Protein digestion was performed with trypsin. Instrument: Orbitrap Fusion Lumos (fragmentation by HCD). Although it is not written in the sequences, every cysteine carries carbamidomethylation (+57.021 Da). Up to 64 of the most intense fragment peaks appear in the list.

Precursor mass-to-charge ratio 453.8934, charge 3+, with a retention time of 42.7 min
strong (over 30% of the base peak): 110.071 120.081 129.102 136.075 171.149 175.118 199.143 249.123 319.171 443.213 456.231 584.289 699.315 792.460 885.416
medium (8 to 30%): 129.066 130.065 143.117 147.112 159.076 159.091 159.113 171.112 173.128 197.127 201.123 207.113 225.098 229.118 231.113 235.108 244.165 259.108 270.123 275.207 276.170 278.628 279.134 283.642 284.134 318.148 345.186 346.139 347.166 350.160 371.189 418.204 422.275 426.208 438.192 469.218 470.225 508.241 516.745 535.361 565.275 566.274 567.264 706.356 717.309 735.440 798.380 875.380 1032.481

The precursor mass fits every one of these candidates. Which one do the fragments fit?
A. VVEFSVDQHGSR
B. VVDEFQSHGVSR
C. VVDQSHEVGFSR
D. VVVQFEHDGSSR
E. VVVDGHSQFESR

It is A, VVEFSVDQHGSR. Looking at matched b and y ions, we get 12 for A, 3 for B, 2 for C, 2 for D and 2 for E.

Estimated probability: 0.99
Identified fragments: 110.071 = imm. H, 120.081 = imm. F, 171.149 = a2, 175.118 = y1, 199.143 = b2, 201.123 = int VE-CO, 207.113 = int FS-CO, 229.118 = int VE, 235.108 = int FS, 283.642 = y5-H2O++, 284.134 = y5-NH3++, 319.171 = y3, 350.160 = y6++, 443.213 = y8++, 456.231 = y4, 516.745 = y9++, 566.274 = y5-H2O, 567.264 = y5-NH3, 584.289 = y5, 699.315 = y6, 798.380 = y7, 885.416 = y8, 1032.481 = y9
Looks chimeric with: IGAEIFKK, charge 2, m/z 453.28; its peaks: 147.112 = y1, 171.112 = b2, 275.207 = y2, 371.189 = b4, 422.275 = y3, 535.361 = y4, 735.440 = y6, 792.460 = y7